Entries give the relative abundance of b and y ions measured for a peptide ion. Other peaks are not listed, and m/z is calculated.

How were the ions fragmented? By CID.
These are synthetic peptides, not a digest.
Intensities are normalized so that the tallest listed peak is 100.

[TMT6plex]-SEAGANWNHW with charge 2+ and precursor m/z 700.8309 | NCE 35
317.202; 2 "b(1)"
342.156; 22 "y(2)"
414.183; 1 "y(6)^2"
446.245; 10 "b(2)"
456.199; 6 "y(3)"
517.282; 7 "b(3)"
542.733; 3 "y(9)^2"
574.303; 10 "b(4)"
598.786; 100 "b(9)^2"
642.278; 8 "y(4)"
645.341; 16 "b(5)"
756.321; 5 "y(5)"
759.383; 28 "b(6)"
827.358; 3 "y(6)"
884.380; 4 "y(7)"
945.463; 26 "b(7)"
955.417; 6 "y(8)"
1059.506; 92 "b(8)"
1084.459; 1 "y(9)"
1196.565; 4 "b(9)"

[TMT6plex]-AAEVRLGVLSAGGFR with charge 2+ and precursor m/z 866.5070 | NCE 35
301.207; 13 "b(1)"
372.244; 12 "b(2)"
436.230; 6 "y(4)"
488.782; 1 "y(10)^2"
501.287; 46 "b(3)"
507.267; 4 "y(5)"
513.319; 3 "b(8)^2"
566.833; 4 "y(11)^2"
569.861; 3 "b(9)^2"
594.299; 7 "y(6)"
600.355; 12 "b(4)"
613.377; 3 "b(10)^2"
616.367; 100 "y(12)^2"
648.896; 4 "b(11)^2"
677.406; 9 "b(12)^2"
680.888; 3 "y(13)^2"
705.917; 14 "b(13)^2"
707.383; 10 "y(7)"
716.407; 13 "y(14)^2"
756.457; 19 "b(5)"
779.451; 39 "b(14)^2"
806.452; 9 "y(8)"
926.562; 4 "b(7)"
976.557; 26 "y(10)"
1025.630; 6 "b(8)"
1132.659; 4 "y(11)"
1138.715; 9 "b(9)"
1225.747; 4 "b(10)"
1231.727; 29 "y(12)"
1296.784; 6 "b(11)"
1353.805; 4 "b(12)"
1410.827; 4 "b(13)"
1557.895; 26 "b(14)"

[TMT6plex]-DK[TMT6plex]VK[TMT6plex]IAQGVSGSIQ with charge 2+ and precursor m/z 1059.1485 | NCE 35
345.197; 7 "b(1)"
491.246; 2 "y(5)"
647.336; 2 "y(7)"
658.890; 1 "y(11)^2"
702.455; 9 "b(2)"
735.984; 30 "b(7)^2"
764.495; 35 "b(8)^2"
775.394; 2 "y(8)"
801.523; 7 "b(3)"
814.029; 70 "b(9)^2"
846.432; 3 "y(9)"
857.545; 21 "b(10)^2"
886.056; 31 "b(11)^2"
887.054; 58 "y(13)^2"
929.572; 100 "b(12)^2"
959.516; 2 "y(10)"
986.114; 95 "b(13)^2"
1158.781; 12 "b(4)"
1271.865; 18 "b(5)"
1316.774; 8 "y(11)"
1342.903; 13 "b(6)"
1415.842; 3 "y(12)"
1470.961; 11 "b(7)"
1527.983; 2 "b(8)"
1627.051; 6 "b(9)"
1773.100; 5 "y(13)"

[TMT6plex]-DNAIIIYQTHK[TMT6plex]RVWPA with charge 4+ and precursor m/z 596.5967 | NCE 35
187.108; 4 "y(2)"
373.187; 3 "y(3)"
374.896; 1 "y(7)^3"
451.265; 3 "y(9)^3"
459.240; 5 "b(2)"
472.255; 1 "y(4)"
493.311; 8 "y(6)^2"
505.619; 23 "y(10)^3"
530.277; 51 "b(3)"
543.314; 45 "y(11)^3"
561.840; 29 "y(7)^2"
586.010; 12 "b(11)^3"
612.364; 36 "y(8)^2"
618.703; 4 "y(13)^3"
628.357; 4 "y(5)"
638.044; 4 "b(12)^3"
642.382; 3 "y(14)^3"
643.361; 59 "b(4)"
671.067; 37 "b(13)^3"
676.393; 49 "y(9)^2"
680.397; 1 "y(15)^3"
699.883; 1 "b(10)^2"
756.445; 40 "b(5)"
757.925; 64 "y(10)^2"
814.467; 100 "y(11)^2"
869.529; 15 "b(6)"
871.009; 30 "y(12)^2"

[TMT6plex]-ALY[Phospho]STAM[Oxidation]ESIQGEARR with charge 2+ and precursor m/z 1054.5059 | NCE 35
301.207; 5 "b(1)"
402.257; 22 "y(3)"
414.291; 16 "b(2)"
523.273; 17 "y(9)^2"
531.300; 3 "y(4)"
588.321; 25 "y(5)"
632.309; 4 "y(11)^2"
657.321; 30 "b(3)"
682.833; 4 "y(12)^2"
716.380; 27 "y(6)"
726.349; 13 "y(13)^2"
744.353; 13 "b(4)"
829.464; 24 "y(7)"
845.401; 14 "b(5)"
904.406; 26 "y(15)^2"
916.496; 93 "y(8)"
967.450; 34 "b(15)^2"
1045.538; 100 "y(9)"
1063.473; 12 "b(7)"
1192.516; 52 "b(8)"
1263.611; 18 "y(11)"
1279.548; 10 "b(9)"
1364.659; 7 "y(12)"
1392.632; 1 "b(10)"
1451.691; 14 "y(13)"
1520.691; 18 "b(11)"
1577.712; 7 "b(12)"
1694.720; 4 "y(14)"
1706.755; 15 "b(13)"
1777.792; 11 "b(14)"
1807.804; 1 "y(15)"
1933.893; 23 "b(15)"

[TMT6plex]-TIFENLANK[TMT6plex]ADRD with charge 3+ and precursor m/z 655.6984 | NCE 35
290.146; 21 "y(2)"
331.218; 5 "b(1)"
417.238; 2 "y(5)^2"
444.302; 7 "b(2)"
474.259; 6 "y(6)^2"
476.210; 2 "y(4)"
509.778; 5 "y(7)^2"
566.320; 7 "y(8)^2"
591.370; 30 "b(3)"
623.341; 38 "y(9)^2"
687.862; 3 "y(10)^2"
720.413; 13 "b(4)"
745.443; 13 "b(9)^2"
761.397; 12 "y(11)^2"
780.961; 11 "b(10)^2"
817.939; 18 "y(12)^2"
833.468; 2 "y(5)"
834.456; 14 "b(5)"
838.475; 100 "b(11)^2"
916.525; 3 "b(12)^2"
947.511; 6 "y(6)"
1018.548; 5 "y(7)"
1132.620; 1 "b(8)"
1521.786; 2 "y(11)"

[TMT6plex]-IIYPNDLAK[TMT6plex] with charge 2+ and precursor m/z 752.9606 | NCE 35
343.254; 43 "b(1)"
376.276; 42 "y(1)"
443.763; 8 "y(6)^2"
447.313; 13 "y(2)"
456.338; 53 "b(2)"
525.295; 2 "y(7)^2"
560.397; 63 "y(3)"
581.837; 3 "y(8)^2"
619.402; 70 "b(3)"
675.424; 16 "y(4)"
716.454; 7 "b(4)"
789.467; 6 "y(5)"
830.497; 4 "b(5)"
886.520; 100 "y(6)"
945.524; 44 "b(6)"
1049.583; 47 "y(7)"
1058.608; 7 "b(7)"
1129.646; 14 "b(8)"
1162.667; 39 "y(8)"

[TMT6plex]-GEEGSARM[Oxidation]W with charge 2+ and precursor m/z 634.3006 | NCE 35
416.234; 1 "b(2)"
458.738; 3 "b(7)^2"
545.277; 2 "b(3)"
602.298; 100 "b(4)"

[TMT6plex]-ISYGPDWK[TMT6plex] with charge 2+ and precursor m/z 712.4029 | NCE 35
343.254; 19 "b(1)"
376.276; 19 "y(1)"
430.286; 11 "b(2)"
541.279; 1 "y(7)^2"
562.355; 100 "y(2)"
593.350; 16 "b(3)"
650.371; 18 "b(4)"
677.382; 7 "y(3)"
747.424; 3 "b(5)"
774.435; 16 "y(4)"
831.456; 21 "y(5)"
862.451; 88 "b(6)"
994.520; 11 "y(6)"
1048.530; 4 "b(7)"
1081.552; 18 "y(7)"

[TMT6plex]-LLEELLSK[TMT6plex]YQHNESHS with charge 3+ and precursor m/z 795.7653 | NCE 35
230.095; 4 "y(4)^2"
243.109; 9 "y(2)"
330.141; 9 "y(3)"
343.254; 13 "b(1)"
456.338; 9 "b(2)"
573.226; 17 "y(5)"
585.381; 17 "b(3)"
679.836; 48 "y(9)^2"
692.944; 48 "b(8)^2"
710.285; 26 "y(6)"
714.424; 57 "b(4)"
723.352; 22 "y(10)^2"
774.476; 39 "b(9)^2"
779.894; 13 "y(11)^2"
827.508; 26 "b(5)"
836.436; 13 "y(12)^2"
838.344; 96 "y(7)"
900.958; 9 "y(13)^2"
907.035; 57 "b(11)^2"
940.592; 17 "b(6)"
964.056; 52 "b(12)^2"
965.479; 13 "y(14)^2"
1001.407; 13 "y(8)"
1022.021; 9 "y(15)^2"
1027.624; 13 "b(7)"
1028.578; 100 "b(13)^2"
1072.094; 43 "b(14)^2"

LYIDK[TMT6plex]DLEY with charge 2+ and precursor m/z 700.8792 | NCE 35
277.155; 4 "b(2)"
311.124; 3 "y(2)"
390.239; 1 "b(3)"
489.279; 5 "b(6)^2"
505.266; 2 "b(4)"
506.263; 1 "y(6)^2"
539.235; 5 "y(4)"
545.821; 16 "b(7)^2"
562.805; 5 "y(7)^2"
610.342; 100 "b(8)^2"
644.337; 2 "y(8)^2"
862.524; 7 "b(5)"
896.493; 2 "y(5)"
977.551; 4 "b(6)"
1011.520; 8 "y(6)"
1090.635; 13 "b(7)"
1124.604; 3 "y(7)"
1219.677; 1 "b(8)"